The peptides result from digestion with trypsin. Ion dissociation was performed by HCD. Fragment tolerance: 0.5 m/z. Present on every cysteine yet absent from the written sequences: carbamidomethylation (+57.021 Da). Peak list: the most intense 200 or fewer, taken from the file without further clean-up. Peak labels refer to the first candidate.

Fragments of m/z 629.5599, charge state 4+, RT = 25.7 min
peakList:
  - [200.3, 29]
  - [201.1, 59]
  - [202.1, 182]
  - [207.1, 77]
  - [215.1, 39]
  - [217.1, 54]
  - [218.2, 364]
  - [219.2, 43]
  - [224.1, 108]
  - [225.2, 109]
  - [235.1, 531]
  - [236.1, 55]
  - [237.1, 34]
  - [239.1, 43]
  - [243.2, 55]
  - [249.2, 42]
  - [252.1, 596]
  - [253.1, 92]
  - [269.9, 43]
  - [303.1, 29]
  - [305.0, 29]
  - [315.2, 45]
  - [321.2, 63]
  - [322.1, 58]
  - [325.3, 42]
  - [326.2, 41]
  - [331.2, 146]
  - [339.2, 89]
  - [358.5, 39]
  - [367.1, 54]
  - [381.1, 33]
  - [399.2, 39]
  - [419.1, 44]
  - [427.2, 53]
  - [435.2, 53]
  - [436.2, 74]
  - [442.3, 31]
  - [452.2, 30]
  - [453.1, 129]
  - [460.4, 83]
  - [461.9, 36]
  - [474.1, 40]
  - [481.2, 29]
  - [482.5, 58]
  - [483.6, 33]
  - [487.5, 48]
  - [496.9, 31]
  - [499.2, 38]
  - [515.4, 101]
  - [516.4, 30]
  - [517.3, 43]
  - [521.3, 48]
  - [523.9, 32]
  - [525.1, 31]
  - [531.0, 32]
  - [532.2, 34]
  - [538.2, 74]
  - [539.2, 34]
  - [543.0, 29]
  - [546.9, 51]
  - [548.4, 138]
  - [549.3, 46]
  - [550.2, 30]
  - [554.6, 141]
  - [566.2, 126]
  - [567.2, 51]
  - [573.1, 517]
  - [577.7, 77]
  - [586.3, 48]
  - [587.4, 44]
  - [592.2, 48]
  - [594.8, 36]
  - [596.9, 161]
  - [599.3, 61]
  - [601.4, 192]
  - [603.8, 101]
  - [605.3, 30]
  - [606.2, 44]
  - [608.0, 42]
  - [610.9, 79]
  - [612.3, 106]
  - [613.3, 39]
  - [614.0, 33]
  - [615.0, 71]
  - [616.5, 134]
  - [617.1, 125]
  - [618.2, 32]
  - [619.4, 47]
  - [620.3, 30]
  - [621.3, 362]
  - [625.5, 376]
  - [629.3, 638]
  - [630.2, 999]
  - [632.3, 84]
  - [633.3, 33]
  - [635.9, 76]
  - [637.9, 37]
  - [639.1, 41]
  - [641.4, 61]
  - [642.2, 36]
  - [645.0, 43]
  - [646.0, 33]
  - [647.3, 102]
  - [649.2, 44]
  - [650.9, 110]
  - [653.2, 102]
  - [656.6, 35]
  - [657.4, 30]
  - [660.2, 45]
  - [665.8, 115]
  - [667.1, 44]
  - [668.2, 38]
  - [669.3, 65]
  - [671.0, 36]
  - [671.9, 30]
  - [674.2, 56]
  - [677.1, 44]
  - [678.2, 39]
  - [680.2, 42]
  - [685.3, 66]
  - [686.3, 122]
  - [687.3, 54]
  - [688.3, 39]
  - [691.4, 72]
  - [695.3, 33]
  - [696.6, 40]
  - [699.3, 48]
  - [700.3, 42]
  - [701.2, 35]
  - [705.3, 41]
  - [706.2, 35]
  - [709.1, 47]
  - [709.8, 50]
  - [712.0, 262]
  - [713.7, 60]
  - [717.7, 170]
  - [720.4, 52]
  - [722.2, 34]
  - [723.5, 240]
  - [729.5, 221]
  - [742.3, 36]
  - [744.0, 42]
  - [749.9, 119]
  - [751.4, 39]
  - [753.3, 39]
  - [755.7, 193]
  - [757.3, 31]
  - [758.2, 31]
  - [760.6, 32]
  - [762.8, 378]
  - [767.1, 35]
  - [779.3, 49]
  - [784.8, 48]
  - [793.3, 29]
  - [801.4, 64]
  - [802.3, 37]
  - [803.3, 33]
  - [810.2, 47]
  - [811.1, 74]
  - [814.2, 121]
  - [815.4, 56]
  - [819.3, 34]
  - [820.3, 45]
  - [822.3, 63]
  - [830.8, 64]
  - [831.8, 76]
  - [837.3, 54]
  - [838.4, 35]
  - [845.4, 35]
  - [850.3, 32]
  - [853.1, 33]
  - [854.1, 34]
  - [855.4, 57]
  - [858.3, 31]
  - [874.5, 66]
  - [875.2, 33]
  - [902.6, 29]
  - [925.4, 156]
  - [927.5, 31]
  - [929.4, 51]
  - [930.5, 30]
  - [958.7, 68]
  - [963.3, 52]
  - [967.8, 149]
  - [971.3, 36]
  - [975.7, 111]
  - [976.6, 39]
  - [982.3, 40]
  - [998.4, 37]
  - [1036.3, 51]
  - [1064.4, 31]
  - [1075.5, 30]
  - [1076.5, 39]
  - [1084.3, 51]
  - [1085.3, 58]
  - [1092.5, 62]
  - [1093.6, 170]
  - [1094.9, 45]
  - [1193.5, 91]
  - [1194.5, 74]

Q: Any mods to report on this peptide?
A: Nope.

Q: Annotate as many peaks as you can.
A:
b2	252.1
b2-NH3	235.1
y10²⁺	573.1
y13²⁺	762.8
y2	218.2
y12²⁺	712.0
y20³⁺	755.7
y3	331.2
b4	453.1
b12²⁺ or b18³⁺	686.3
y17²⁺	975.7
a2	224.1
b3	339.2
y4	460.4
b4-NH3	436.2
y15²⁺	874.5
y2-NH3	201.1
b8	855.4
b4-H2O	435.2
b10-H2O	1075.5

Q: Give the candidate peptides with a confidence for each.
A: NHSNITTSHTYDDRVNTVEIAK (99%)

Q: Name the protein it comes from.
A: Biotin synthase (bioB, P53557), residues 173 to 194.

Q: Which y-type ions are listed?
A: y2, y3, y4, y10, y12, y13, y15, y17 and y20.